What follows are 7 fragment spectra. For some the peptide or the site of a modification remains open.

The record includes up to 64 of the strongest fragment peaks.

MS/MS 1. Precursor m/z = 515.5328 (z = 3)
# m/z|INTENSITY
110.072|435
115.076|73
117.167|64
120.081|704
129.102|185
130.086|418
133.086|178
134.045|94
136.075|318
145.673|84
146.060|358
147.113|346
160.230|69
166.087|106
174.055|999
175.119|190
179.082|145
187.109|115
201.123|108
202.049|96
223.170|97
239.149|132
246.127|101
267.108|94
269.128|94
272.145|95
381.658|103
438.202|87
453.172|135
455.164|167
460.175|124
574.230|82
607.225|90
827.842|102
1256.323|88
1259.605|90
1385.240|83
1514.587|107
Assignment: unassigned

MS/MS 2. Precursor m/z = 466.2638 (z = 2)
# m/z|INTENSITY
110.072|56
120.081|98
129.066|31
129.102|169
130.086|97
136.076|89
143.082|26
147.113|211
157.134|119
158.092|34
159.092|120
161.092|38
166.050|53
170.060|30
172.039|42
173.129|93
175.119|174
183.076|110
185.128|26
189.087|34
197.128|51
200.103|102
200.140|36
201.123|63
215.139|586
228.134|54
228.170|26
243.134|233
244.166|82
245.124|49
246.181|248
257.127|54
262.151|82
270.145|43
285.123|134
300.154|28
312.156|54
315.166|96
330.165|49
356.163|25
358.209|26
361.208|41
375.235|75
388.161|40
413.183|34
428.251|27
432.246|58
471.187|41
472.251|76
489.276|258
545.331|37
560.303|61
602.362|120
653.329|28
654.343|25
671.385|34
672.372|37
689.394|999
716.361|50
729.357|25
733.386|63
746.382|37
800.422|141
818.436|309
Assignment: LESLNLSR 0.98
Precursor error: -0.4 ppm
Labelled peaks:
689.394  y6
215.139  a2
818.436  y7
489.276  y4
243.134  b2
175.119  y1
800.422  y7-H2O
602.362  y5
315.166  int(SLN)
173.129  int(SL-CO)
262.151  y2
472.251  y4-NH3
375.235  y3
201.123  int(SL)
312.156  b3-H2O
228.134  int(LN)
330.165  b3
245.124  y2-NH3
672.372  y6-NH3
200.140  int(LN-CO)
158.092  y1-NH3
671.385  y6-H2O
428.251  int(SLNL)
358.209  y3-NH3

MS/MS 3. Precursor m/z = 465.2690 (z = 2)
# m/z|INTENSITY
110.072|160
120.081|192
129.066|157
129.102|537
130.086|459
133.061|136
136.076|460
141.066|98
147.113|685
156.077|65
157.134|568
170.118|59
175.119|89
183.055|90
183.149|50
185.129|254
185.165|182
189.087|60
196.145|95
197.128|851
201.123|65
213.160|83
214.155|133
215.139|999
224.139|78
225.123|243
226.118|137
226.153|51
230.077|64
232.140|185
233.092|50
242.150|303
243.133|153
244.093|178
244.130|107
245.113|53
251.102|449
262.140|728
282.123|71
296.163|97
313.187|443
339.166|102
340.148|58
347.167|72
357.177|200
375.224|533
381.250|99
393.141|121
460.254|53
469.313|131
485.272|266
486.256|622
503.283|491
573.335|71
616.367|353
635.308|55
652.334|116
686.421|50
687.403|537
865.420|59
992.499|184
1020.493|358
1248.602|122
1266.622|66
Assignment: ELAIQIDK 0.90 / ELALQIDK 0.10
I/L variants: identical fragment masses.
Precursor error: +0.5 ppm
Labelled peaks, assuming the first:
215.139  a2
262.140  y2
147.113  y1
486.256  y4-NH3
157.134  int(LA-CO)
129.102  y1-H2O
687.403  y6
375.224  y3
503.283  y4
130.086  y1-NH3
313.187  int(AIQ)
616.367  y5
242.150  int(IQ)
485.272  y4-H2O
185.129  int(LA)
225.123  b2-H2O
357.177  int(QID)
243.133  b2
214.155  int(IQ-CO)
244.130  y2-H2O
296.163  b3-H2O
245.113  y2-NH3

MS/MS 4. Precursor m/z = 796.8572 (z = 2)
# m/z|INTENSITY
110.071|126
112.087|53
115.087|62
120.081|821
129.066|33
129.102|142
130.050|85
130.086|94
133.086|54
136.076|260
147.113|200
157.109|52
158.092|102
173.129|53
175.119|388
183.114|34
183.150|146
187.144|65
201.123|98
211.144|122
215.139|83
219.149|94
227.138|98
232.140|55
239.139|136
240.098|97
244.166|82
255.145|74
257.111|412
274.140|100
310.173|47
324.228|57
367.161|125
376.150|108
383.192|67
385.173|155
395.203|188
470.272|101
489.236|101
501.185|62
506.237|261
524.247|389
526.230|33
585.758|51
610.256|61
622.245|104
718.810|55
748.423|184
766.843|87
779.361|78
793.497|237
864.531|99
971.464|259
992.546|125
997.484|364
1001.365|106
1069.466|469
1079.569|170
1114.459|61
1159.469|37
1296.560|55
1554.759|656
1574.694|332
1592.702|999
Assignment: no reliable match

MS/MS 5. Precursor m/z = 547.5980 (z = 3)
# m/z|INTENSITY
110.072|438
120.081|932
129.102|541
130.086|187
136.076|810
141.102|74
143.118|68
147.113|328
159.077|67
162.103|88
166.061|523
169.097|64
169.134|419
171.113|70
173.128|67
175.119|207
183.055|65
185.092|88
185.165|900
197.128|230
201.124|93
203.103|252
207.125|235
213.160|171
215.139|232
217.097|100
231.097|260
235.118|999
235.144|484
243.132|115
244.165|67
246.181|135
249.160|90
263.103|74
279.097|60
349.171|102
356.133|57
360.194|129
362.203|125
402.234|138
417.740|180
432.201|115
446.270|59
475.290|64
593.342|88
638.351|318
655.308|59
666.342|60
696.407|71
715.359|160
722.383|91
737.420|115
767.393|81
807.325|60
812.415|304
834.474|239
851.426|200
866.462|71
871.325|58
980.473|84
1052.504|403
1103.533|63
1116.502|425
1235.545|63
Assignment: unidentified

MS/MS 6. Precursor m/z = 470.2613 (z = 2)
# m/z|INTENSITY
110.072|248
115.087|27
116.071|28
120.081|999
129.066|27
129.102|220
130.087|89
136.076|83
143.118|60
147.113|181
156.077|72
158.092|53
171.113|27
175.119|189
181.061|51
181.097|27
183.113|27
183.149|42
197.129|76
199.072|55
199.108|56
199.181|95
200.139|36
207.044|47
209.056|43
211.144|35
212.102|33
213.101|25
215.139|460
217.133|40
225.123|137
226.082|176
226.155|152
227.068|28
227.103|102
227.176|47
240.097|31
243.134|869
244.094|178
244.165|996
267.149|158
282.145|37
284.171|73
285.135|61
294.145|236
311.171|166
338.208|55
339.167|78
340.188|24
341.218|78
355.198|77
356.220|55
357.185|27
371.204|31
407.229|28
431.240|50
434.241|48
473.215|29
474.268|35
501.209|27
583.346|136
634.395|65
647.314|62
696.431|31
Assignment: ENILPEPK 0.75 / anything else 0.25
Labelled peaks:
244.165  y2
129.102  y1-H2O
147.113  y1
244.094  b2
226.082  b2-H2O
226.155  y2-H2O
583.346  y5
130.087  y1-NH3
341.218  int(NIL)
339.167  b3-H2O
355.198  y3-H2O
696.431  y6
227.068  b2-NH3
340.188  int(LPE)

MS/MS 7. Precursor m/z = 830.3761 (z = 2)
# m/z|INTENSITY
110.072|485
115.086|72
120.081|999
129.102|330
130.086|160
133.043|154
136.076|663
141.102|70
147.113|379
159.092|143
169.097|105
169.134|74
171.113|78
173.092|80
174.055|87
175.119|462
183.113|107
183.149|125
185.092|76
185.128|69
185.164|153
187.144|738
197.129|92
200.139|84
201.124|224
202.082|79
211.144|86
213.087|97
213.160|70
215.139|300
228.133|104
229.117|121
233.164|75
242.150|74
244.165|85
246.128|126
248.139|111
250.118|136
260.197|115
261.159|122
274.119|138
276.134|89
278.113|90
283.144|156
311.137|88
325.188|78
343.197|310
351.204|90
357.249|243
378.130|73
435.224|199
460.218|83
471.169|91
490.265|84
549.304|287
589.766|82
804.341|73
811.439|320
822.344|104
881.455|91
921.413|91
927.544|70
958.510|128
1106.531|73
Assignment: no confident match

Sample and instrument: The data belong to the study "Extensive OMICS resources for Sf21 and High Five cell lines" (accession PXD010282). The study's record names Spodoptera frugiperda and Trichoplusia ni. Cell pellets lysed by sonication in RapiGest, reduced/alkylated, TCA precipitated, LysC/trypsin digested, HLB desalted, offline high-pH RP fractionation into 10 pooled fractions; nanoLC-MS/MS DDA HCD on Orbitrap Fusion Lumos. The protease used was trypsin. Where isotope peaks gave a fragment's charge, it was converted to its singly charged m/z.